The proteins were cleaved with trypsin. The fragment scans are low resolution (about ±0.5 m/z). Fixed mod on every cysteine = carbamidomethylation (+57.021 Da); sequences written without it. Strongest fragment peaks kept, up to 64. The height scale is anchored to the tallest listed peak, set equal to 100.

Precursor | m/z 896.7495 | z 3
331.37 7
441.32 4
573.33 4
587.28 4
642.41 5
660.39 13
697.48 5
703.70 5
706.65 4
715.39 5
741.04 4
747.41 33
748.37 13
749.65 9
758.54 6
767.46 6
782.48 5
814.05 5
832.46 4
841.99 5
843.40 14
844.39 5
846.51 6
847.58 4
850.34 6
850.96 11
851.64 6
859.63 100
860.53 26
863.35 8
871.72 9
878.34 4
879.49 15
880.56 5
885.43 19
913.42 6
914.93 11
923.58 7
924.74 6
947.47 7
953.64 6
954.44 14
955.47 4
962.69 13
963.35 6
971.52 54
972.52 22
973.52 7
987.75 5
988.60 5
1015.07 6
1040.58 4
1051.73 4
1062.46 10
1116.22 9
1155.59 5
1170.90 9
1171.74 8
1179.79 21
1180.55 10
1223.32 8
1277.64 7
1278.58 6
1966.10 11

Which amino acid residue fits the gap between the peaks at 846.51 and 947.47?
A difference of 100.96 is observed; it matches threonine (T), residue mass 101.05.

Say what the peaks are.
y5 573.33 | y6 +S 660.39 | y7 +S 747.41 | y8 +V 846.51 | y9 +T 947.47 | y10 +D 1062.46 | y12 +SQ 1277.64 | y14^2 +QQ 767.46 | y16^2 +PS 859.63 | y17^2 +Q 923.58 | y18^2 +Q 987.75 | y19^2 +Q 1051.73 | y22^2 +SQQ 1223.32 | b5 587.28 | b6 +Q 715.39 | b7 +Q 843.40 | b10 +QPS 1155.59 | b12^2 +QQ 706.65 | b13^2 +S 749.65 | b14^2 +Q 814.05 | b15^2 +D 871.72 | b18^2 +TVS 1015.07 | y14-H2O^2 758.54 | b8-NH3 954.44 | b13-H2O^2 741.04 | b17-H2O^2 962.69 | a9 1040.58 | b8 or b17^2 971.52 | y21^2 or b21^2 1179.79 | y7+i 748.37 | b7+i 844.39 | y8+i 847.58 | b8-NH3+i 955.47 | y12+i 1278.58

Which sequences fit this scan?
DKSQQQQQPSQQSQDTVSSNQPSK (near certain)

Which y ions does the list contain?
y5, y6, y7, y8, y9, y10, y12, y14, y16, y17, y18, y19 and y22.

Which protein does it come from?
Vitellogenin-6 (CGI_10021817, K1QNA2), residues 1528 to 1551.

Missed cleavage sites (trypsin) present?
1 (after K2).